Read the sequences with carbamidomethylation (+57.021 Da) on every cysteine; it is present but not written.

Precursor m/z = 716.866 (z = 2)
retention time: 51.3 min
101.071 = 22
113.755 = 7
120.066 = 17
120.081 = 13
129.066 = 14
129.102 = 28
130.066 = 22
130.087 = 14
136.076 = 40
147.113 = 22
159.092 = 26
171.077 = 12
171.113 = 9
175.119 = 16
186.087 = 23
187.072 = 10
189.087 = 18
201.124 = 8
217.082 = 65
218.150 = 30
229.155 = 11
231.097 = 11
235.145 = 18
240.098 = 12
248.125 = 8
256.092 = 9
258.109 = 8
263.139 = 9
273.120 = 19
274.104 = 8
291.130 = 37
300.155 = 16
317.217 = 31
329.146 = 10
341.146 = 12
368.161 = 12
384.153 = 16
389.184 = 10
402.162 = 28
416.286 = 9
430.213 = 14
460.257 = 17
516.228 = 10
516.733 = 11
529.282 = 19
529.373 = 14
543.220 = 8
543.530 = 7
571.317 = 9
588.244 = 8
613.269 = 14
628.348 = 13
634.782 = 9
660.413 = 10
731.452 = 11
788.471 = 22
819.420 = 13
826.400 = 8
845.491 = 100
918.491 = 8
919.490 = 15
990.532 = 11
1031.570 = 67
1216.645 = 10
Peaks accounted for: {"y1+ +K": 147.113, "y2+ +A": 218.150, "y3+ +V": 317.217, "y4+ +V": 416.286, "y5+ +L": 529.373, "y6+ +M": 660.413, "y7+ +A": 731.452, "y8+ +G": 788.471, "y9+ +G": 845.491, "y10+ +W": 1031.570, "y12+ +GQ": 1216.645, "b2+ +TD": 217.082, "b3+ +G": 274.104, "b4+ +Q": 402.162, "b5+ +W": 588.244, "y1-H2O+": 129.102, "y1-NH3+": 130.087, "y2-NH3+": 201.124, "b3-H2O+": 256.092, "b4-H2O+": 384.153, "a2+": 189.087, "int GA": 129.066, "int VA": 171.113, "int GQ": 186.087, "Imm-Q": 101.071, "Imm-W": 159.092}
Proposed peptide: TDGQWGGAMLVVAK
Est. probability: 0.99
Not ruled out: none
Mods: none
Formula: C63H101N17O19S
Calculated mass: 1431.7180 Da
Explained intensity: 55%
Cleavages seen: 12 of 13
From protein: Possible secreted protein (Rv0398c, P95206)
Precursor neutral mass: 1431.717 Da
Order taken from the database: T1-D2

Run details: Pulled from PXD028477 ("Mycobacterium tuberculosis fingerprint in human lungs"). Species in the dataset: Homo sapiens and Mycobacterium tuberculosis H37Rv. Sample conditions: material: exhaled breath condensate; extract: total protein, trypsin digest. Peptides were generated by digestion with trypsin. The mass spectrometer was Q Exactive HF-X.